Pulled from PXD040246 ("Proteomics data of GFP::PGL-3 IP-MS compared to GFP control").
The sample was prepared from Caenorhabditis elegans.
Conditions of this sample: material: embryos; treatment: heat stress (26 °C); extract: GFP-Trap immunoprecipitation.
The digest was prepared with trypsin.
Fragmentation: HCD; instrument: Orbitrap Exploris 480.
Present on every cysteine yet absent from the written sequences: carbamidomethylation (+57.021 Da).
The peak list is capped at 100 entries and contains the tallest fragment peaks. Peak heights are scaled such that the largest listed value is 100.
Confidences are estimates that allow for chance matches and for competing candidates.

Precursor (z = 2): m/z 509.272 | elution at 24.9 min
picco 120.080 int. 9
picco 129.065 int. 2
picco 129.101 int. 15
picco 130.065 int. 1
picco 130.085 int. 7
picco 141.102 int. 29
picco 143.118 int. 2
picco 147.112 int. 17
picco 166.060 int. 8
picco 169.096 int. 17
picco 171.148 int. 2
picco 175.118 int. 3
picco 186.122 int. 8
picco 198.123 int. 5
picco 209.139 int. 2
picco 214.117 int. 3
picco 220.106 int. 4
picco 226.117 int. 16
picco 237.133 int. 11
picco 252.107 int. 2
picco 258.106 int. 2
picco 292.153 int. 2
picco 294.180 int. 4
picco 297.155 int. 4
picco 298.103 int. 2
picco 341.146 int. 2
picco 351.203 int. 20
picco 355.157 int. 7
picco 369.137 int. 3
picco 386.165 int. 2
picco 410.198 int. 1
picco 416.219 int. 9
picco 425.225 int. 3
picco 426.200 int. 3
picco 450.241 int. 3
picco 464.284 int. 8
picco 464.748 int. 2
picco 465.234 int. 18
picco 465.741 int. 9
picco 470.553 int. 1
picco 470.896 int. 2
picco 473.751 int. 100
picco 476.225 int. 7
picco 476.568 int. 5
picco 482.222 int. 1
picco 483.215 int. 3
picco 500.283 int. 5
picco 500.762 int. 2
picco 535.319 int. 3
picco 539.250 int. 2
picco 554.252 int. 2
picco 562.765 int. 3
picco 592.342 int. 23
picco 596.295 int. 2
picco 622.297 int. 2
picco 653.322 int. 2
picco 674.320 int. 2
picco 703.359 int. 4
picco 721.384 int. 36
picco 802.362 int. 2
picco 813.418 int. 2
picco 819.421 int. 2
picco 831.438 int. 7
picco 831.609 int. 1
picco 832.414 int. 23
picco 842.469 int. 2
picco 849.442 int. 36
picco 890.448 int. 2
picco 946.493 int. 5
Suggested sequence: APQEGAIGFK (99%)
Formula: C46H72N12O14; Calculated mass: 1016.5291 Da; Bond coverage: 9 of 9; From protein: 26S proteasome non-ATPase regulatory subunit 3 (rpn-3, Q04908); Residues: 284-293; Species: Caenorhabditis elegans; Stretches of unproven order: none
Assigned peaks: 147.112 y1, 294.180 y2, 351.203 y3, 464.284 y4, 535.319 y5, 592.342 y6, 721.384 y7, 849.442 y8, 425.225 y8(2+), 946.493 y9, 473.751 y9(2+), 169.096 b2, 297.155 b3, 426.200 b4, 483.215 b5, 554.252 b6, 129.101 y1-H2O, 130.085 y1-NH3, 831.438 y8-H2O, 832.414 y8-NH3, 416.219 y8-H2O(2+), 464.748 y9-H2O(2+), 465.234 y9-NH3(2+), 141.102 a2, 129.065 internal GA, 198.123 internal PQ-CO, 226.117 internal PQ, 258.106 internal QE, 355.157 internal PQE, 386.165 internal QEGA, 120.080 immonium F